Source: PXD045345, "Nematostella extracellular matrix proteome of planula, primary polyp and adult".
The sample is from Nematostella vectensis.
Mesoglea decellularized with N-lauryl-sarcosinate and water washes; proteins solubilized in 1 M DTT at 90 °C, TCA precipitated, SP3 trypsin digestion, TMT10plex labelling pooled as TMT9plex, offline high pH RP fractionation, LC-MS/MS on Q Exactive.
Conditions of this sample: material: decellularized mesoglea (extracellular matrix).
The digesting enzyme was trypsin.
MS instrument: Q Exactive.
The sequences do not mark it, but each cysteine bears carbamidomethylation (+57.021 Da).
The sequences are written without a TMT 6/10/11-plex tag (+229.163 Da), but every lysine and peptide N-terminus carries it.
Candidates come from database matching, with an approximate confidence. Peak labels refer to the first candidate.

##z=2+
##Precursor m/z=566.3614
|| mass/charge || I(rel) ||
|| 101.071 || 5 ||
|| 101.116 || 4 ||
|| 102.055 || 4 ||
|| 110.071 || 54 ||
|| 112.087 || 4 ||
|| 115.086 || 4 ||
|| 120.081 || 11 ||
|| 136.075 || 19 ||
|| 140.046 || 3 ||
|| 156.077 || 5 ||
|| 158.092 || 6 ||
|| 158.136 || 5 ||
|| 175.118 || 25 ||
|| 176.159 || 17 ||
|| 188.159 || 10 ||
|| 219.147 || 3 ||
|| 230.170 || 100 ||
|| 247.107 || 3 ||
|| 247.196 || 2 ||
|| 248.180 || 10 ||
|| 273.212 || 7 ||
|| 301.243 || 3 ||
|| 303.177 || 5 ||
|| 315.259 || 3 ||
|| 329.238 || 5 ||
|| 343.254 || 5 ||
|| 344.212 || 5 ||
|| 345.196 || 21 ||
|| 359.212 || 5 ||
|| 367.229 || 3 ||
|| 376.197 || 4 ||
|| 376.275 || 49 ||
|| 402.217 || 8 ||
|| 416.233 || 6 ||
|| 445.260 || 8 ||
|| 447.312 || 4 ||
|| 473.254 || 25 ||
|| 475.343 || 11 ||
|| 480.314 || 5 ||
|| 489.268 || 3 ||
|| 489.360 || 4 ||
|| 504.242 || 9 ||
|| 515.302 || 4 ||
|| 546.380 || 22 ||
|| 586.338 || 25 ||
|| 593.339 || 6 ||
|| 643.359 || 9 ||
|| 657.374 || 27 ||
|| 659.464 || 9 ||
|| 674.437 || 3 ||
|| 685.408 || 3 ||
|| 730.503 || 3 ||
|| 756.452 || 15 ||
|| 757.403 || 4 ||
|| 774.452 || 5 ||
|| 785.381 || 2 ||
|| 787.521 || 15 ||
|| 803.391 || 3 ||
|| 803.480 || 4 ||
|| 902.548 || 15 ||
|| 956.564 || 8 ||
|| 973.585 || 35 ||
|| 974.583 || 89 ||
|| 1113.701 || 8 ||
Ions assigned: 230.170 = tag ion, 345.196 = b1, 376.275 = y1, 402.217 = b2, 445.260 = a3, 473.254 = b3, 475.343 = y2, 546.380 = y3, 586.338 = b4, 657.374 = b5, 659.464 = y4, 730.503 = y5, 787.521 = y6
Candidate: DGAIAVK
Chance of being right: 99%
Mods: only the fixed ones; Formula: C45[13C]8H92N10[15N]2O14; Error: +1.5 ppm; Bond coverage: 6 of 6; Protein match: DUF4200 domain-containing protein (NEMVEDRAFT_v1g182914, A7RX27); Protein positions: 126-132